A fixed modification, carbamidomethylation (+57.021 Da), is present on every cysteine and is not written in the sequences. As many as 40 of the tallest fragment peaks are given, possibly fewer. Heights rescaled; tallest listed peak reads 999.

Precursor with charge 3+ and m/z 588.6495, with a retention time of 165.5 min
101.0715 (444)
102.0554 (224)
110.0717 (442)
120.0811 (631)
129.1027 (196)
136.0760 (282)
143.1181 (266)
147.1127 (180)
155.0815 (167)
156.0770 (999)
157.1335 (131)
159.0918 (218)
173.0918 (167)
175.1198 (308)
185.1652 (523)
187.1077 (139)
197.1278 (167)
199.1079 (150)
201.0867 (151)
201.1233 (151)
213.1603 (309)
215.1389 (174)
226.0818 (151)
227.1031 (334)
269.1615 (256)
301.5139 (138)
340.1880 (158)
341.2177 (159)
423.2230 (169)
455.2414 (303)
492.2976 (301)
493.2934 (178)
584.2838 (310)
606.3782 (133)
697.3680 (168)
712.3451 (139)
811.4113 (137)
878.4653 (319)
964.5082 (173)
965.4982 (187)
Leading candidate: VLQPELTATNIEWIH
ID confidence: confident, 99%
Elemental formula: C81H126N20O24
Precursor mass error: +0.7 ppm
Cleavages seen: 8 of 14
Measured neutral mass: 1762.927 Da
Specificity: one end was not made by the enzyme
Peak labels:
- 156.0770: y(1)
- 269.1615: y(2)
- 455.2414: y(3)
- 584.2838: y(4)
- 697.3680: y(5)
- 811.4113: y(6)
- 213.1603: b(2)
- 341.2177: b(3)
- 185.1652: a(2)
- 155.0815: internal TA-H2O
- 173.0918: internal TA
- 197.1278: internal LT-H2O
- 199.1079: internal PE-CO
- 215.1389: internal LT
- 227.1031: internal PE
- 340.1880: internal PEL
- 101.0715: imm Q
- 102.0554: imm E
- 110.0717: imm H
- 159.0918: imm W

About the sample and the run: Conditions of this sample: organism: Gallus gallus; fraction: high-pH fraction 7. For digestion, trypsin was used. Measured on Q Exactive (HCD).